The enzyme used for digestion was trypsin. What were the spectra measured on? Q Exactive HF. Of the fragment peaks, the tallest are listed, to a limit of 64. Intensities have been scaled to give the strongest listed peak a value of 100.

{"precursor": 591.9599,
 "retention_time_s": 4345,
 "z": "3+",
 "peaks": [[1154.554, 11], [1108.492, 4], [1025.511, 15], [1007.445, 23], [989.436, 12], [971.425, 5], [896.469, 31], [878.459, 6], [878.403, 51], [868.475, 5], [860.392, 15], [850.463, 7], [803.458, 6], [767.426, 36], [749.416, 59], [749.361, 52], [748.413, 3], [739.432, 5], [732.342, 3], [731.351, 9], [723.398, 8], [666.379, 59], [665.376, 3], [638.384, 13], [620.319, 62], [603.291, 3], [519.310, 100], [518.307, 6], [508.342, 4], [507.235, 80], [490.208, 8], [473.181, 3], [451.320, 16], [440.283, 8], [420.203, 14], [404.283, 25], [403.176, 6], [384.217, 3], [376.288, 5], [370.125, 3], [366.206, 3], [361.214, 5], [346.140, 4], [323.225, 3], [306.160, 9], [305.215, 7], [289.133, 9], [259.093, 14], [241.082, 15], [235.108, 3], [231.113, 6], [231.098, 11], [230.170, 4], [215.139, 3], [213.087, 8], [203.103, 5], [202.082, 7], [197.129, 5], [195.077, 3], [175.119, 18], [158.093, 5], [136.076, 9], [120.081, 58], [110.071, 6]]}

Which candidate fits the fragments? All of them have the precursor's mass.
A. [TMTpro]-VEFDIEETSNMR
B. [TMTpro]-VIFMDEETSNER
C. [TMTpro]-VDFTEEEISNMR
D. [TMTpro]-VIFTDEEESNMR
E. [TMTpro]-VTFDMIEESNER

C, which is [TMTpro]-VDFTEEEISNMR.

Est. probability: 99%
Fragment annotation: 519.310 [b2]; 507.235 [y4]; 620.319 [y5]; 666.379 [b3]; 749.416 [b4-18]; 120.081 [F immonium]; 749.361 [y6]; 878.403 [y7]; 767.426 [b4]; 896.469 [b5]; 404.283 [b1]; 1007.445 [y8]; 175.119 [y1]; 241.082 [int. EE-18]; 860.392 [y7-18]; 1025.511 [b6]; 420.203 [y3]; 259.093 [int. EE]; 638.384 [a3]; 989.436 [y8-18]; 1154.554 [b7]; 231.098 [int. TE]; 289.133 [y2-17]; 306.160 [y2]; 731.351 [y6-18]; 213.087 [int. TE-18]; 490.208 [y4-17]; 202.082 [int. SN]; 305.215 [cleaved tag]; 878.459 [b5-18]; 403.176 [y3-17]; 376.288 [a1]; 739.432 [a4]; 868.475 [a5]; 203.103 [int. TE-28]; 158.093 [y1-17]; 1108.492 [y9]; 603.291 [y5-17]